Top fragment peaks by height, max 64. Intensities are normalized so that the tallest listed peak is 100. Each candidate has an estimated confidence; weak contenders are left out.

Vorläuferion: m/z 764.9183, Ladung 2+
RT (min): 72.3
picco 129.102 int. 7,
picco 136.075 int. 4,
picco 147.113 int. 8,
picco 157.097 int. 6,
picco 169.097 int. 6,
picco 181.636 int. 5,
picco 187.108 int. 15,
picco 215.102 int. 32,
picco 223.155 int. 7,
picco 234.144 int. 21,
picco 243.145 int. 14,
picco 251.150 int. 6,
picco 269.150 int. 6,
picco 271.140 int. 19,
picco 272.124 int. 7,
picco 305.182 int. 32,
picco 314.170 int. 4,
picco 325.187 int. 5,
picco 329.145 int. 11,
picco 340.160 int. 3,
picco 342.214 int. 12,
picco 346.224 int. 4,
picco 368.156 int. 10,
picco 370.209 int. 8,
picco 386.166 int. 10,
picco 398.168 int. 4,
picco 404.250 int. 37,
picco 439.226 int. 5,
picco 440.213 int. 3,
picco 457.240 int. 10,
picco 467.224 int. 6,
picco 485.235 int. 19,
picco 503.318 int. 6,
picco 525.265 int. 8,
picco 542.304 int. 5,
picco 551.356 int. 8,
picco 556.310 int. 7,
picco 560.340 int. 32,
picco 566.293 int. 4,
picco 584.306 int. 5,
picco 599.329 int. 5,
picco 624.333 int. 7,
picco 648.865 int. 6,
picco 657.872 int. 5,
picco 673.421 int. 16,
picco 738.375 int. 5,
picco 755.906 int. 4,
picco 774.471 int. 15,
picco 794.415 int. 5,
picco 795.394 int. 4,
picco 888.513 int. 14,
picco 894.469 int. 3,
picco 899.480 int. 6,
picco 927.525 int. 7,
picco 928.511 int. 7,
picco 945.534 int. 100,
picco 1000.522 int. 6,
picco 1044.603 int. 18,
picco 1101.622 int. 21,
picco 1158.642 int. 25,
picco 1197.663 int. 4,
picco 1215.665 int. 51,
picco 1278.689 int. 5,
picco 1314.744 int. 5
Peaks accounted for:
mz,ion
147.113,y1
234.144,y2
305.182,y3
404.250,y4
503.318,y5
560.340,y6
673.421,y7
774.471,y8
888.513,y9
945.534,y10
1044.603,y11
1101.622,y12
1158.642,y13
1215.665,y14
1314.744,y15
657.872,y15^2
215.102,b2
314.170,b3
485.235,b6
584.306,b7
129.102,y1-H2O
927.525,y10-H2O
928.511,y10-NH3
1197.663,y14-H2O
599.329,y14-H2O^2
648.865,y15-H2O^2
467.224,b6-H2O
566.293,b7-H2O
187.108,a2
457.240,a6
556.310,a7
755.906,precursor-H2O^2
157.097,VG internal
271.140,VGN internal
272.124,DVG internal
329.145,DVGG internal
Putative IDs:
  VDVGGGVGNTLGVVASK (prob. 99%)
Mods: none
Precursor error: -2.4 ppm
Bonds covered: 15 of 16
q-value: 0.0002
Measured neutral mass: 1527.822 Da
Cleavage: one end was not made by the enzyme
Order not shown by the fragments: V1-D2

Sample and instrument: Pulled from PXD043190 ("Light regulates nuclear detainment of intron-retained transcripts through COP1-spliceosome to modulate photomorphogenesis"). The sample comes from Arabidopsis thaliana. The peptides result from digestion with trypsin. The measurements used Orbitrap Fusion as the mass spectrometer and HCD for fragmentation.